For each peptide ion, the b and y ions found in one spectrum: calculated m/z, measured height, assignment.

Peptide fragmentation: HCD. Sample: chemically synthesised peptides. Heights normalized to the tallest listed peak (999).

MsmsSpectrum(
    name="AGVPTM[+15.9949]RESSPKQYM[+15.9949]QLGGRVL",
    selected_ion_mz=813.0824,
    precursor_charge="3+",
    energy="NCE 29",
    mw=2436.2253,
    peak_list={228.134: (375, "b3"), 444.293: (250, "y4"), 501.314: (999, "y5"), 614.398: (625, "y6"), 629.316: (375, "b12^2+"), 693.346: (625, "b13^2+"), 703.385: (500, "y12^2+"), 742.457: (749, "y7"), 774.877: (250, "b14^2+"), 790.417: (125, "y14^2+"), 858.414: (125, "b8"), 889.492: (375, "y8"), 1032.478: (625, "b10"), 1052.556: (749, "y9"), 1105.556: (749, "y19^2+"), 1180.614: (375, "y10"), 1257.626: (250, "b12")}
)

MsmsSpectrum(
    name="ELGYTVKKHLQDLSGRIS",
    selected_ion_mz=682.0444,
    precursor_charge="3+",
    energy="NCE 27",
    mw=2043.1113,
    peak_list={106.050: (42, "y1"), 110.071: (83, "imm H"), 243.134: (166, "b2"), 300.155: (166, "b3"), 432.257: (42, "y4"), 463.219: (42, "b4"), 519.289: (208, "y5"), 528.795: (42, "b9^2+"), 563.304: (250, "y10^2+"), 585.338: (125, "b10^2+"), 627.352: (125, "y11^2+"), 632.373: (208, "y6"), 649.367: (83, "b11^2+"), 663.335: (250, "b6"), 691.399: (375, "y12^2+"), 706.880: (125, "b12^2+"), 740.933: (250, "y13^2+"), 747.400: (333, "y7"), 763.422: (42, "b13^2+"), 791.457: (666, "y14^2+"), 872.989: (125, "y15^2+"), 875.458: (291, "y8"), 901.500: (999, "y16^2+"), 988.542: (166, "y9"), 1125.601: (125, "y10")}
)

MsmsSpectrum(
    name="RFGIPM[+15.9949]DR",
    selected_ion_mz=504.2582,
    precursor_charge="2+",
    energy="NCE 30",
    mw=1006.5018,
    peak_list={175.119: (999, "y1"), 286.171: (30, "b5^2+"), 290.146: (70, "y2"), 304.177: (40, "b2"), 361.198: (40, "b3"), 474.282: (639, "b4"), 534.234: (100, "y4"), 571.335: (20, "b5"), 647.318: (20, "y5"), 704.340: (80, "y6"), 718.370: (60, "b6"), 833.397: (230, "b7"), 851.408: (170, "y7")}
)

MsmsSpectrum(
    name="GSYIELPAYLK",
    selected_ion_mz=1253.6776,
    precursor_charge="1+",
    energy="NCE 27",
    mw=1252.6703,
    peak_list={308.124: (20, "b3"), 421.208: (30, "b4"), 423.260: (40, "y3"), 550.251: (130, "b5"), 591.350: (999, "y5"), 663.335: (140, "b6"), 704.434: (220, "y6"), 760.388: (40, "b7"), 831.425: (60, "b8"), 833.477: (90, "y7"), 946.561: (30, "y8"), 994.488: (230, "b9"), 1107.572: (140, "b10"), 1109.624: (20, "y9")}
)

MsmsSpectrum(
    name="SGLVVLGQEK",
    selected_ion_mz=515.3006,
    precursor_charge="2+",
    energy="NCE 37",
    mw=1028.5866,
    peak_list={145.061: (70, "b2"), 147.113: (50, "y1"), 258.145: (999, "b3"), 276.155: (170, "y2"), 357.213: (210, "b4"), 404.214: (50, "y3"), 456.282: (40, "b5"), 461.235: (589, "y4"), 574.320: (539, "y5"), 673.388: (589, "y6"), 772.456: (260, "y7"), 885.540: (10, "y8")}
)

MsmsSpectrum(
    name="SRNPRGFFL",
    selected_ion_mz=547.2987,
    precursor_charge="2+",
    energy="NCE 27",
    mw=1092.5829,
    peak_list={132.102: (289, "y1"), 244.140: (355, "b2"), 279.170: (631, "y2"), 306.172: (539, "b5^2+"), 334.683: (79, "b6^2+"), 358.183: (408, "b3"), 408.217: (223, "b7^2+"), 481.751: (526, "b8^2+"), 503.783: (79, "y8^2+"), 736.414: (683, "y6"), 850.457: (999, "y7")}
)

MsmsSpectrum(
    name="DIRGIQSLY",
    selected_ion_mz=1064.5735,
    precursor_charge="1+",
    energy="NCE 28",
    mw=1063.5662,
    peak_list={385.219: (100, "b3"), 510.256: (20, "y4"), 555.325: (20, "b5"), 683.383: (20, "b6"), 770.416: (30, "b7"), 836.462: (40, "y7"), 883.500: (90, "b8"), 949.547: (999, "y8")}
)

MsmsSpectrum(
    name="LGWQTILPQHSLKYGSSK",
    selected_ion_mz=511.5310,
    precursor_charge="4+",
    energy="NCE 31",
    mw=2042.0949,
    peak_list={147.113: (80, "y1"), 171.113: (60, "b2"), 234.145: (30, "y2"), 321.177: (10, "y3"), 357.192: (30, "b3"), 378.198: (30, "y4"), 411.219: (130, "y11^3+"), 435.240: (10, "y8^2+"), 448.914: (20, "y12^3+"), 485.251: (50, "b4"), 503.769: (130, "y9^2+"), 541.262: (90, "y5"), 567.799: (50, "y10^2+"), 586.298: (110, "b5"), 616.325: (999, "y11^2+"), 669.357: (40, "y6"), 672.867: (310, "y12^2+"), 699.382: (60, "b6"), 729.409: (30, "y13^2+"), 779.933: (100, "y14^2+"), 782.441: (30, "y7"), 843.962: (30, "y15^2+"), 869.473: (90, "y8"), 1006.532: (120, "y9"), 1231.643: (20, "y11")}
)

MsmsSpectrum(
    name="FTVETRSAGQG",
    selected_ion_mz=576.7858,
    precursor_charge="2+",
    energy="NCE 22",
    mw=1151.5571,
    peak_list={204.098: (60, "y2"), 249.123: (529, "b2"), 261.119: (160, "y3"), 332.156: (20, "y4"), 348.192: (20, "b3"), 419.188: (50, "y5"), 452.728: (270, "y9^2+"), 475.241: (20, "b9^2+"), 477.234: (80, "b4"), 503.252: (100, "y10^2+"), 539.270: (360, "b10^2+"), 575.290: (120, "y6"), 676.337: (340, "y7"), 734.383: (100, "b6"), 805.380: (629, "y8"), 821.415: (60, "b7"), 892.452: (330, "b8"), 904.448: (999, "y9"), 949.474: (140, "b9"), 1005.496: (150, "y10")}
)